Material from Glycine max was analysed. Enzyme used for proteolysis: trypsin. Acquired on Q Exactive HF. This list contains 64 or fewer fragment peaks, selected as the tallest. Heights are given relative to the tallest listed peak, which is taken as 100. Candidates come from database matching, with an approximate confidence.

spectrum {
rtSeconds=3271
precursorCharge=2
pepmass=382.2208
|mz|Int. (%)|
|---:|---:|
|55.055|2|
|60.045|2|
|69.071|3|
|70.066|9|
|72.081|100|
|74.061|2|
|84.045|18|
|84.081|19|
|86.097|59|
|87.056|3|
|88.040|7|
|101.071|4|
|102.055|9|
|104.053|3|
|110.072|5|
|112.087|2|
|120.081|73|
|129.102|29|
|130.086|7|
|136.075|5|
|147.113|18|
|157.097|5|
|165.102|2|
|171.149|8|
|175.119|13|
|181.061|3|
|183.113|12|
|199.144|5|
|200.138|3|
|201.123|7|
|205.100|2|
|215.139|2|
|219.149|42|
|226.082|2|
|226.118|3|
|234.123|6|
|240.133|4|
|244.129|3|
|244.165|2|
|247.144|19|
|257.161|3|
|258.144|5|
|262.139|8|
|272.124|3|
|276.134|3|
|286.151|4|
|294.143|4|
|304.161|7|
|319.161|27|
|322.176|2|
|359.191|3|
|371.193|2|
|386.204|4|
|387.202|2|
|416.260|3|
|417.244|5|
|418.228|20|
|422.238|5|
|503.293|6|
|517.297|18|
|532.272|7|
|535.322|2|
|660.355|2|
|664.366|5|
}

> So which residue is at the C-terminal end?
K, lysine.

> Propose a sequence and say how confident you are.
1. VFVVGDK (confident, 99%)

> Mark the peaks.
y1 at 147.113, y2 at 262.139, y3 at 319.161, y4 at 418.228, y5 at 517.297, y6 at 664.366, b2 at 247.144, y1-H2O at 129.102, y1-NH3 at 130.086, y2-H2O at 244.129, a2 at 219.149, int. VG at 157.097, int. VV-CO at 171.149, int. VV at 199.144, int. VGD at 272.124, int. VVGD at 371.193, imm V at 72.081, imm K-NH3 at 84.081, imm D at 88.040, imm F at 120.081

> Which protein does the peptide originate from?
Pyruvate, phosphate dikinase (LOC100786435, K7MJI6), residues 559 to 565 (not unique: other genes encoding it, 2).

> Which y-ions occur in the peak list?
y1, y2, y3, y4, y5 and y6.

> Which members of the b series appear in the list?
b2.

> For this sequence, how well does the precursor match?
The m/z calculates to 382.2211, so the error is -0.7 ppm.